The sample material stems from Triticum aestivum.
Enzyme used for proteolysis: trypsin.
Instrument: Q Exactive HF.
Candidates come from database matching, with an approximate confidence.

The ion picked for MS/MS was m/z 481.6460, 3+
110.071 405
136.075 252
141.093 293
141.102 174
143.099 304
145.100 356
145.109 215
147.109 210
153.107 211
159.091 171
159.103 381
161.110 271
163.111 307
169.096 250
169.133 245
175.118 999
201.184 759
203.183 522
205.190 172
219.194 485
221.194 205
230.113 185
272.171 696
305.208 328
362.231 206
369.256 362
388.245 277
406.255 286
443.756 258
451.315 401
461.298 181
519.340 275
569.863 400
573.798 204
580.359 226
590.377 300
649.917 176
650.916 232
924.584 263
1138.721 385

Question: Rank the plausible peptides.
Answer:
#1 [iTRAQ8plex]-TIAFK[iTRAQ8plex]VR 95%

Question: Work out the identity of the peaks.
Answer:
175.118 → y1
305.208 → whole tag
590.377 → b3
406.255 → b1
519.340 → b2
924.584 → y5

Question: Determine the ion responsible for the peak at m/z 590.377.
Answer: For m/z 590.377, the assignment is b3: the first 3 residues (TIA), charge 1+.

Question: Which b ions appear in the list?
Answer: b1, b2 and b3.

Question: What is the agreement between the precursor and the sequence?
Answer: Calculated m/z: 481.6483; error: -4.8 ppm.